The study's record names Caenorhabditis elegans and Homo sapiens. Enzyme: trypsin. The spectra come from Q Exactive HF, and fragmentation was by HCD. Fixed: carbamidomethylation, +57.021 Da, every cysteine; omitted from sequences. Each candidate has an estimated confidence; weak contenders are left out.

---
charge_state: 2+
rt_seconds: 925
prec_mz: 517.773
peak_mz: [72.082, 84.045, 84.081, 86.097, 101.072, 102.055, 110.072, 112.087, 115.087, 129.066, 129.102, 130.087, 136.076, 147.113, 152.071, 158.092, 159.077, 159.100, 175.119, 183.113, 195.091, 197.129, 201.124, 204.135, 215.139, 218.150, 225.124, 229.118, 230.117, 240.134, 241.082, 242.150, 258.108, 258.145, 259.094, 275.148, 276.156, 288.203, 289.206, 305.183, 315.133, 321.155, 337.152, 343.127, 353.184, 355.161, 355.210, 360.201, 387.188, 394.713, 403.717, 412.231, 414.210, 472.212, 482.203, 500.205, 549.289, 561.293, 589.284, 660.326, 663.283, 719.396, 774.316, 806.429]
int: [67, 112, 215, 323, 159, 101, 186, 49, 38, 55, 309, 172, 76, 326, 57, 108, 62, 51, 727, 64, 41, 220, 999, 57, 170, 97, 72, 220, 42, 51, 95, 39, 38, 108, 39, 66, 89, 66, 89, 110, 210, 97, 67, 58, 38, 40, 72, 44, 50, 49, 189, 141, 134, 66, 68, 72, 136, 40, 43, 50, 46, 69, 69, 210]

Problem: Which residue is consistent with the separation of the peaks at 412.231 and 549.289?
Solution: The interval measures 137.058 and matches histidine (H), residue mass 137.059.

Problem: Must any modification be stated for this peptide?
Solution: No modifications to list.

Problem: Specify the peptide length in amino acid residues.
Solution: Residue count: 10.

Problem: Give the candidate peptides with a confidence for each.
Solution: DLSGLHGHAK
Confidence in the match: confident, 99%
Not ruled out: nothing close

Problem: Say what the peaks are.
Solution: y1 +K = 147.113 | y2 +A = 218.150 | y3 +H = 355.210 | y4 +G = 412.231 | y5 +H = 549.289 | y5^2+ = 275.148 | y7 +GL = 719.396 | y7^2+ = 360.201 | y8 +S = 806.429 | y8^2+ = 403.717 | b2 +DL = 229.118 | y1-H2O = 129.102 | y1-NH3 = 130.087 | y8-H2O^2+ = 394.713 | b4-H2O = 355.161 | a2 = 201.124 | internal LSG-H2O = 240.134 | internal LSG = 258.145 | imm K-NH3 = 84.081 | imm L/I = 86.097 | imm H = 110.072

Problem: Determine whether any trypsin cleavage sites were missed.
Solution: It has none.

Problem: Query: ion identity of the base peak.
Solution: For m/z 201.124, the assignment is a2: the first 2 residues (DL), charge 1+, minus CO.